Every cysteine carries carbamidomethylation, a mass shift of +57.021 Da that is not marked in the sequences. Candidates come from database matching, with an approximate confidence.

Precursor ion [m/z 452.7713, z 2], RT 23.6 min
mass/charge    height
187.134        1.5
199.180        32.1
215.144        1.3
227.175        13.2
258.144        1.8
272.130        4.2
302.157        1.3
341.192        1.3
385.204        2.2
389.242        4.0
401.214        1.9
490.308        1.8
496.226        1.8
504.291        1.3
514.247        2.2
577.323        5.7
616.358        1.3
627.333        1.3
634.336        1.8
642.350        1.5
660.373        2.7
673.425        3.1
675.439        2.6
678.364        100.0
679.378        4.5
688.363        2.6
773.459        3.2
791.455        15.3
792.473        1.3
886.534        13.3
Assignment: IITSTLEK
Conf.: 0.99
Modified residues: none
Monoisotopic mass: 903.5277 Da
Precursor error: +0.4 ppm
Explained intensity: 74%
Bond coverage: 4 of 7
From protein: Peroxisomal bifunctional enzyme (Ehhadh, Q9DBM2)
Location: 337-344
Organism: Mus musculus
Measured neutral mass: 903.528 Da
Order not shown by the fragments: S4-T5, L6-K8
Interpreted peaks: a2 at 199.180; b2 at 227.175; y2-H2O at 258.144; y3 at 389.242; y5 at 577.323; y6 at 678.364; y7 at 791.455

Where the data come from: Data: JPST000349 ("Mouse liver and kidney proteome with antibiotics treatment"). Sample from Mus musculus. Sample conditions: material: kidney. The protein sample was treated with trypsin for digestion. The data come from TripleTOF 5600.